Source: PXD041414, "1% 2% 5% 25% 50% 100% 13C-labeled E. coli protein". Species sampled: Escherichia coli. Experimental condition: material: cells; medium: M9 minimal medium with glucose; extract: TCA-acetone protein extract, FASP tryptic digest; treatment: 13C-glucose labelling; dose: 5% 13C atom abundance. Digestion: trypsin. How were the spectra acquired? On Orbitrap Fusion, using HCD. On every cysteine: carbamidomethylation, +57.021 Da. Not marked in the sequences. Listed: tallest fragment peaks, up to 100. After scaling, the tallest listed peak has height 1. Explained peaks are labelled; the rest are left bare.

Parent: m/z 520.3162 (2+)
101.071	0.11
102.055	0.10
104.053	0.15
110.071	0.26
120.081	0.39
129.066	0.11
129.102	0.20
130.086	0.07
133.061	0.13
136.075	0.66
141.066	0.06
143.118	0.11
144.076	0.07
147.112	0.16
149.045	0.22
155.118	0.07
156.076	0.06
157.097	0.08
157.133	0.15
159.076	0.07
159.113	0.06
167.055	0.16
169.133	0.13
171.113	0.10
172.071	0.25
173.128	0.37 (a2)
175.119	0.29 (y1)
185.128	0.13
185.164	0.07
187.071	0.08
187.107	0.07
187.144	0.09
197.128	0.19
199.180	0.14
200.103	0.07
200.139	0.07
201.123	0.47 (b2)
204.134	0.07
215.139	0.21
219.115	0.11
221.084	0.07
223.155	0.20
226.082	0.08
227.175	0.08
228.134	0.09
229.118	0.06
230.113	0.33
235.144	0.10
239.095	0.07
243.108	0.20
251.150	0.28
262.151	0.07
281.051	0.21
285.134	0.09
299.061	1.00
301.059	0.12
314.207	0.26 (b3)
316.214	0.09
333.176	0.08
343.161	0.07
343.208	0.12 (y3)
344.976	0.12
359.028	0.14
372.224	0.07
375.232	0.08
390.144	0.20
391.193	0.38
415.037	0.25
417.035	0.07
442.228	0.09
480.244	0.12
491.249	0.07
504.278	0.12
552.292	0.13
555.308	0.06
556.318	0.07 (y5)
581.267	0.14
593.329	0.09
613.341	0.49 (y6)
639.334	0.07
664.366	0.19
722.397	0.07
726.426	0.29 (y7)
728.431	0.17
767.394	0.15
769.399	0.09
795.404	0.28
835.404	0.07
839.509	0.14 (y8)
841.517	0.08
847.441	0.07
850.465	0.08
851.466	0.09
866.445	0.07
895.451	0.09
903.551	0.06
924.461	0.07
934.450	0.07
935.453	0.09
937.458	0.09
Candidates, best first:
#1 SLLLGNVPAR (prob. 99%)
Calculated mass: 1038.6186 Da
Precursor error: -0.7 ppm
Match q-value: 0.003
Termini: one end was not made by the enzyme
Order not fixed by the main ion series: S1-L2, N6-V7, P8-A9